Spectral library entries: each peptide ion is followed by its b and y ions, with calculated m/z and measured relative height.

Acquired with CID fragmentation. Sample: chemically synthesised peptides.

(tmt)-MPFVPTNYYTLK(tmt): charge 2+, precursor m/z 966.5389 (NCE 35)
361.211  31 <b1>
376.276  14 <y1>
458.263  2 <b2>
489.360  4 <y2>
590.407  10 <y3>
605.332  21 <b3>
614.842  3 <y8^2+>
704.400  53 <b4>
737.911  2 <y10^2+>
753.471  14 <y4>
786.437  8 <y11^2+>
801.453  2 <b5>
902.501  14 <b6>
916.534  20 <y5>
1016.544  4 <b7>
1030.577  3 <y6>
1131.625  3 <y7>
1179.607  4 <b8>
1228.677  100 <y8>
1327.746  7 <y9>
1342.670  6 <b9>
1443.718  4 <b10>
1474.814  3 <y10>
1556.802  5 <b11>
1571.867  64 <y11>

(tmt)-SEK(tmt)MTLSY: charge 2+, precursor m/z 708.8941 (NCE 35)
269.113  2 <y2>
317.202  3 <b1>
446.245  10 <b2>
467.775  17 <b4^2+>
518.299  69 <b5^2+>
574.841  74 <b6^2+>
618.357  100 <b7^2+>
803.503  3 <b3>
934.543  3 <b4>
971.543  11 <y6>
1035.591  4 <b5>
1100.586  5 <y7>
1148.675  3 <b6>

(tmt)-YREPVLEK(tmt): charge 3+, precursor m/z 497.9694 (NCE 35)
188.642  3 <y1^2+>
253.163  1 <y2^2+>
275.171  49 <b2^2+>
309.705  9 <y3^2+>
339.692  72 <b3^2+>
359.239  4 <y4^2+>
376.276  67 <y1>
388.219  9 <b4^2+>
393.234  11 <b1>
407.765  6 <y5^2+>
437.753  25 <b5^2+>
472.287  7 <y6^2+>
505.318  68 <y2>
549.335  6 <b2>
550.337  9 <y7^2+>
558.816  44 <b7^2+>
618.402  100 <y3>
678.377  5 <b3>
717.471  7 <y4>
814.524  57 <y5>
874.498  6 <b5>
943.566  4 <y6>
987.582  3 <b6>
1116.625  3 <b7>

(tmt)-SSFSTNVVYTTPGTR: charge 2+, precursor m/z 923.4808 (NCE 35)
317.202  15 <b1>
333.188  2 <y3>
404.234  26 <b2>
430.241  52 <y4>
531.289  21 <y5>
551.303  32 <b3>
632.336  36 <y6>
638.335  28 <b4>
721.867  3 <y13^2+>
739.382  20 <b5>
795.400  79 <y7>
853.425  83 <b6>
894.468  79 <y8>
952.494  99 <b7>
993.536  27 <y9>
1051.562  100 <b8>
1107.579  38 <y10>
1208.627  37 <y11>
1214.625  52 <b9>
1295.659  56 <y12>
1315.673  28 <b10>
1416.721  20 <b11>
1442.727  28 <y13>
1529.759  33 <y14>
1671.843  10 <b14>

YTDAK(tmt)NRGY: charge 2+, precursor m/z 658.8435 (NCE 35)
265.118  1 <b2>
380.145  1 <b3>
395.204  2 <y3>
433.756  2 <y5^2+>
451.182  1 <b4>
461.745  1 <b6^2+>
469.274  100 <y6^2+>
509.247  6 <y4>
526.788  12 <y7^2+>
539.796  23 <b7^2+>
568.307  11 <b8^2+>
577.312  24 <y8^2+>
808.440  4 <b5>
866.505  1 <y5>
922.483  3 <b6>
1052.569  3 <y7>